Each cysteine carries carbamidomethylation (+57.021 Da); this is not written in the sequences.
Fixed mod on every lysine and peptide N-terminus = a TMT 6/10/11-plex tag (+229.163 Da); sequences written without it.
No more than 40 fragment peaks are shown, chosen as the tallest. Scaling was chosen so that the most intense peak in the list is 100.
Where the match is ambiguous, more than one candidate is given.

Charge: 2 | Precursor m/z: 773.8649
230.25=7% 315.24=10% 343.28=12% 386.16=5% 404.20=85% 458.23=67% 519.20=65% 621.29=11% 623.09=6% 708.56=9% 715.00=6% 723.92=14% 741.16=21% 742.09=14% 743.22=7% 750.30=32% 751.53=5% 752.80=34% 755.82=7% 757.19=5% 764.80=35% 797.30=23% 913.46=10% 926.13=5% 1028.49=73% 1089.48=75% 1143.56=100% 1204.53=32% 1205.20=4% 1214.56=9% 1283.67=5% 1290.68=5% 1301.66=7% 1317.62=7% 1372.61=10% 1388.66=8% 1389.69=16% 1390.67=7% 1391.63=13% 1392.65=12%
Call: IDYEYDDASAR
Match probability: 99%
Calculated monoisotopic mass: 1545.7150 Da
Error: +0.2 ppm
Share of listed intensity explained: 76%
Bond coverage: 10 of 10
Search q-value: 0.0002
From protein: DUF4549 domain-containing protein (PAPYR_9468, A0ABQ8UAY0)
Organism: Paratrimastix pyriformis
Observed mass: 1545.715 Da
Matched peaks:
a1: 315.24
b1: 343.28
y4-H2O: 386.16
y4: 404.20
b2: 458.23
y5: 519.20
b3: 621.29
b4: 750.30
precursor-H2O++: 764.80
y7: 797.30
b5: 913.46
b6: 1028.49
y9: 1089.48
b7: 1143.56
y10: 1204.53
b8: 1214.56
b9-H2O: 1283.67
b9: 1301.66
b10: 1372.61

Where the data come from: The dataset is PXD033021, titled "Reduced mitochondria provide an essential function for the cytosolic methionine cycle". Biological source: Paratrimastix pyriformis. Recorded for this sample: material: cells; tmt channels: differential centrifugation subcellular fractions (LOPIT). enzyme=trypsin. Run on Orbitrap Fusion, fragmented with CID. Low-resolution MS/MS; allow 0.5 m/z on fragment masses.